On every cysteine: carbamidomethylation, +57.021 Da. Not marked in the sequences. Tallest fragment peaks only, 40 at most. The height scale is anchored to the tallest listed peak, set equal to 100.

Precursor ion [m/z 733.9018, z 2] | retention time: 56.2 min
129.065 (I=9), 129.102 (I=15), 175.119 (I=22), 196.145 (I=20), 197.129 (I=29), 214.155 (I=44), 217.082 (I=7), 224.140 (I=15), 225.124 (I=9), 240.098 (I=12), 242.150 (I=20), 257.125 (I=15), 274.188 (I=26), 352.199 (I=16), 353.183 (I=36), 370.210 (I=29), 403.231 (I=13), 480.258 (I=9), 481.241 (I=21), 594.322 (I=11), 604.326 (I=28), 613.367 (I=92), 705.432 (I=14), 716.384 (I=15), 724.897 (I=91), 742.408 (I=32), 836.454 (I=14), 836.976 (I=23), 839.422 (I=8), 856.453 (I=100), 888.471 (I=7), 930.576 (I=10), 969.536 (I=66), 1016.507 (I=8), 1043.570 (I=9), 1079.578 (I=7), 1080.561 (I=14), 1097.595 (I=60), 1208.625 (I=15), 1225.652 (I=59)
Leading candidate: QIQQLNEPIEVR
Match confidence: 0.99
Elemental formula: C63H107N19O21; Calculated monoisotopic mass: 1465.7889 Da; Backbone bonds with an ion: 9 of 11; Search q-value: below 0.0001; Organism: Pisum sativum; Measured neutral mass: 1465.789 Da; Residues the ladder does not order: Q1-I2, P8-I9
Fragment annotation:
129.065 (I=9) <?>, 129.102 (I=15) <?>, 175.119 (I=22) <y1>, 196.145 (I=20) <?>, 197.129 (I=29) <?>, 214.155 (I=44) <a2>, 217.082 (I=7) <?>, 224.140 (I=15) <b2-H2O>, 225.124 (I=9) <b2-NH3>, 240.098 (I=12) <?>, 242.150 (I=20) <b2>, 257.125 (I=15) <internal QQ>, 274.188 (I=26) <y2>, 352.199 (I=16) <b3-H2O>, 353.183 (I=36) <b3-NH3>, 370.210 (I=29) <b3>, 403.231 (I=13) <y3>, 480.258 (I=9) <b4-H2O>, 481.241 (I=21) <b4-NH3>, 594.322 (I=11) <b5-NH3>, 604.326 (I=28) <y10-H2O 2+>, 613.367 (I=92) <y5>, 705.432 (I=14) <?>, 716.384 (I=15) <?>, 724.897 (I=91) <parent-H2O 2+>, 742.408 (I=32) <y6>, 836.454 (I=14) <?>, 836.976 (I=23) <?>, 839.422 (I=8) <y7-NH3>, 856.453 (I=100) <y7>, 888.471 (I=7) <?>, 930.576 (I=10) <?>, 969.536 (I=66) <y8>, 1016.507 (I=8) <?>, 1043.570 (I=9) <?>, 1079.578 (I=7) <y9-H2O>, 1080.561 (I=14) <y9-NH3>, 1097.595 (I=60) <y9>, 1208.625 (I=15) <y10-NH3>, 1225.652 (I=59) <y10>

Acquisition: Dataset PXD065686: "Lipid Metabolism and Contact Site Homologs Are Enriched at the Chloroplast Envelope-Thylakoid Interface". The sample is from Lathyrus oleraceus. Cleavage enzyme: trypsin. For these measurements the instrument was Orbitrap Eclipse.